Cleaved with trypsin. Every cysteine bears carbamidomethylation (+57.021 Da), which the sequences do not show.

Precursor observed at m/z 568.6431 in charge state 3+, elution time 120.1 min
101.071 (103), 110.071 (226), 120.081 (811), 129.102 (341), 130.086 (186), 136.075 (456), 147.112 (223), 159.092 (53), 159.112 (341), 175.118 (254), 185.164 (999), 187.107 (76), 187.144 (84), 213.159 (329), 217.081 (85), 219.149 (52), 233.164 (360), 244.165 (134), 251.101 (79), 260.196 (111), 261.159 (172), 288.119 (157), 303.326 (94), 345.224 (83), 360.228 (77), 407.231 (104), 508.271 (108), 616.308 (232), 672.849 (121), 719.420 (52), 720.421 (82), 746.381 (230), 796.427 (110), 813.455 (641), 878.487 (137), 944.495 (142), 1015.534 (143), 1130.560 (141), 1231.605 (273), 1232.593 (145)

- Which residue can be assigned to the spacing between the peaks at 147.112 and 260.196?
  The observed gap, 113.084, agrees with the residue mass of leucine or isoleucine (L/I), 113.084.

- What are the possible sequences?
    IVFLTDAMPNRGELK - 0.99

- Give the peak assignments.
  147.112: y1, 260.196: y2, 813.455: y7, 407.231: y7(2+), 944.495: y8, 1015.534: y9, 508.271: y9(2+), 1130.560: y10, 1231.605: y11, 616.308: y11(2+), 672.849: y12(2+), 746.381: y13(2+), 213.159: b2, 360.228: b3, 129.102: y1-H2O, 130.086: y1-NH3, 796.427: y7-NH3, 185.164: a2, 217.081: int(TD), 233.164: int(FL-CO), 261.159: int(FL), 288.119: int(TDA), 120.081: immonium F

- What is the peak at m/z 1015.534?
  m/z 1015.534: y9, the last 9 residues (AMPNRGELK), charge 1+.

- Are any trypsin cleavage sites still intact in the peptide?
  1, after R11.